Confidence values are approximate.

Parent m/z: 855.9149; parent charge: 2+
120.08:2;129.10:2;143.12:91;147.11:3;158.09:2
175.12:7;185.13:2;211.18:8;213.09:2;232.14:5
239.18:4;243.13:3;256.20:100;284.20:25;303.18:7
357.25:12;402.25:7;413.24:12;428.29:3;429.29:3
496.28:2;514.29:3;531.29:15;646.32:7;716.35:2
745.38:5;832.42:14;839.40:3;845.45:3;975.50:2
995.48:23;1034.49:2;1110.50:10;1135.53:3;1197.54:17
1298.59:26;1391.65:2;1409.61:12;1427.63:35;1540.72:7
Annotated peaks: {"175.12": "y1 +R", "232.14": "y2 +G", "303.18": "y3 +A", "402.25": "y4 +V", "531.29": "y5 +E", "646.32": "y6 +D", "745.38": "y7 +V", "832.42": "y8 +S", "995.48": "y9 +Y", "1110.50": "y10 +D", "1197.54": "y11 +S", "1298.59": "y12 +T", "1427.63": "y13 +E", "1540.72": "y14 +L", "284.20": "b2 +[+57.0215]-LL", "413.24": "b3 +E", "514.29": "b4 +T", "716.35": "b6 +SD", "158.09": "y1-NH3", "1409.61": "y13-H2O", "496.28": "b4-H2O", "143.12": "a1", "256.20": "a2", "243.13": "int(LE)"}
Top candidate: [+57.0215]-LLETSDYSVDEVAGR
Conf.: more likely than not

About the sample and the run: Source species: Streptomyces peucetius subsp. caesius. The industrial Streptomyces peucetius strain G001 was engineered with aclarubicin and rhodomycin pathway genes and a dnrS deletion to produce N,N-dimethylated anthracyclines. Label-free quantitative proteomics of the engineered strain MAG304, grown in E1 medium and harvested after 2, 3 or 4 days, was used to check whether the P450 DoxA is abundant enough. The proteins were cleaved with trypsin. Acquired on Q Exactive HF with HCD.